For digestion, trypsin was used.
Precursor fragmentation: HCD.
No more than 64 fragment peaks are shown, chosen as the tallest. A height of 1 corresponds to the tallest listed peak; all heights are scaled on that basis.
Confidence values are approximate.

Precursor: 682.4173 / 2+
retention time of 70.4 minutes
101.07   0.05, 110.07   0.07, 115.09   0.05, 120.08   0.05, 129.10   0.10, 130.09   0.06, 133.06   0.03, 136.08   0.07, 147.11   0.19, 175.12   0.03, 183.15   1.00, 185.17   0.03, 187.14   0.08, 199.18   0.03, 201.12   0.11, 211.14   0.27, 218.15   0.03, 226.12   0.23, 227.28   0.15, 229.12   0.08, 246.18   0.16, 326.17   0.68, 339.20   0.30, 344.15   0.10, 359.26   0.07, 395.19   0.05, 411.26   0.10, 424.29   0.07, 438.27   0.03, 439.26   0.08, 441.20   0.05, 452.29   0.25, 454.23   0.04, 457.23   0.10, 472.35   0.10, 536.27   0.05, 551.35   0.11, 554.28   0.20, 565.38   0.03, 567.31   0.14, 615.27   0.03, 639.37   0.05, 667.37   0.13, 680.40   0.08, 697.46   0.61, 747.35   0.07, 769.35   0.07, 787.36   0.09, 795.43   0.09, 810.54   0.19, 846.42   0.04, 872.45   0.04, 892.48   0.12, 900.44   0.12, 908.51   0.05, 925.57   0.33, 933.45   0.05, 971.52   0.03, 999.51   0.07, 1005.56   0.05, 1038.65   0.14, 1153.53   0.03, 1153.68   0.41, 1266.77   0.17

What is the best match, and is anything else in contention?
PLDIDLPQLIVK
Certainty: very high, 99%

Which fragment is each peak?
y1 +K	147.11
y2 +V	246.18
y3 +I	359.26
y4 +L	472.35
y6 +PQ	697.46
y7 +L	810.54
y8 +D	925.57
y9 +I	1038.65
y10 +D	1153.68
y11 +L	1266.77
b2 +PL	211.14
b3 +D	326.17
b4 +I	439.26
b5 +D	554.28
b6 +L	667.37
b8 +PQ	892.48
b9 +L	1005.56
y1-H2O	129.10
y1-NH3	130.09
b5-H2O	536.27
a2	183.15
a4	411.26
a6	639.37
int(LD-CO)	201.12
int(PQ)	226.12
int(LD)	229.12
int(LPQ)	339.20
int(DID)	344.15
int(LPQL)	452.29
int(DLPQ)	454.23
int(LDID)	457.23
int(PQLIV)	551.35
Imm-Q	101.07

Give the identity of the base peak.
Identity of m/z 183.15: a2 - the first 2 residues (PL), charge 1+, minus CO.

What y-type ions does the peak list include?
y1, y2, y3, y4, y6, y7, y8, y9, y10 and y11.